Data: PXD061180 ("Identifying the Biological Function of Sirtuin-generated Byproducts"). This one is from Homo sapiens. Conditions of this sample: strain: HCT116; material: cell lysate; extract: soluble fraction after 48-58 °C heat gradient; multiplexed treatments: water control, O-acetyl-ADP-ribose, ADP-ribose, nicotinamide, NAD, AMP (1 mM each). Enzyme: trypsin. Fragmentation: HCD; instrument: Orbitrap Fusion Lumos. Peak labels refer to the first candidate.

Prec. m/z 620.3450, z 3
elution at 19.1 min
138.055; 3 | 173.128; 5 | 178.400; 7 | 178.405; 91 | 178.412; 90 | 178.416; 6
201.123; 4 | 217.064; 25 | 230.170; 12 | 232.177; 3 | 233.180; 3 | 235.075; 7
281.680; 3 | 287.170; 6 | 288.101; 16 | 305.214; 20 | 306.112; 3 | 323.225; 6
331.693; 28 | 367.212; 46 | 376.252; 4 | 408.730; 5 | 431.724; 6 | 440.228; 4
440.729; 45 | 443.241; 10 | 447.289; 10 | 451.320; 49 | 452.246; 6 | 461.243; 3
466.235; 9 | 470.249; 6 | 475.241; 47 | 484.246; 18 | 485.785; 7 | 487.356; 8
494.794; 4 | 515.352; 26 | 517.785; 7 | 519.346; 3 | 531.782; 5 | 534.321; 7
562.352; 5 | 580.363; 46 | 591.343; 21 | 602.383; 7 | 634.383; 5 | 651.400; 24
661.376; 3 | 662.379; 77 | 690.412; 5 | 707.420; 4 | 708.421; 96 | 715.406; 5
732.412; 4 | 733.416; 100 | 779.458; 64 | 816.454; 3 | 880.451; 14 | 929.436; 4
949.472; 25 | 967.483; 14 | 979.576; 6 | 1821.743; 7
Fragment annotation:
451.320 y1
580.363 y2
651.400 y3
708.421 y4
779.458 y5
979.576 y7
376.252 b1
447.289 b2
534.321 b3
591.343 b4
662.379 b5
733.416 b6
880.451 b7
967.483 b8
562.352 y2-H2O
281.680 y2-H2O++
690.412 y4-H2O
715.406 b6-H2O
816.454 b7-CH4SO
949.472 b8-H2O
634.383 a5
173.128 internal SL-CO
201.123 internal SL
217.064 internal M(ox)S-H2O
235.075 internal M(ox)S
288.101 internal AM(ox)S-H2O
306.112 internal AM(ox)S
305.214 tag ion
Possible identities:
- (tmtpro)-AASGAAM(ox)SLAGAEK(tmtpro)	0.99
Calculated mass: 1858.0115 Da; Error: +0.9 ppm; Bond coverage: 13 of 13; From protein: Amino acid transporter heavy chain SLC3A2 (SLC3A2, P08195); Species: Homo sapiens; Observed mass: 1858.013 Da; Cleavage: one end was not made by the enzyme